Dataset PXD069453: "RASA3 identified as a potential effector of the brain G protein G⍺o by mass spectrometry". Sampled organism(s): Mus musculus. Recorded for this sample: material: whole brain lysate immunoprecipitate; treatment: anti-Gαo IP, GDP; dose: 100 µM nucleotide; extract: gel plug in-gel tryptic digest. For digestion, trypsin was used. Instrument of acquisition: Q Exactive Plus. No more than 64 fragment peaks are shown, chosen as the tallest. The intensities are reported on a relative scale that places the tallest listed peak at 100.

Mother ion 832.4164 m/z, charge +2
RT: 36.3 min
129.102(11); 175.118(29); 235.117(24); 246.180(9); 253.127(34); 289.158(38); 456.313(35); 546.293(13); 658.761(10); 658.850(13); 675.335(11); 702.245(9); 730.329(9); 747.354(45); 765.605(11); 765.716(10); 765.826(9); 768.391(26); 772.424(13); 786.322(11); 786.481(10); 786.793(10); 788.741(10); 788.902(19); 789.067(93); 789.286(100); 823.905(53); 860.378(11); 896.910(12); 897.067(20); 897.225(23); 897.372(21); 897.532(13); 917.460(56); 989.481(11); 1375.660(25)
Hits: {"RLSSTSDIEEKENR": "90%"}
Monoisotopic mass: 1662.8173 Da
Error: +0.6 ppm
Explained intensity: 34%
Backbone bonds with an ion: 5 of 13
Observed mass: 1662.818 Da
Order not fixed by the main ion series: R1-D7, I8-E9, K11-E12
What each peak is:
175.118,y1
289.158,y2
546.293,y4
675.335,y5
917.460,y7
747.354,b7
989.481,b9
1375.660,b12
730.329,b7-NH3
823.905,precursor-NH3^2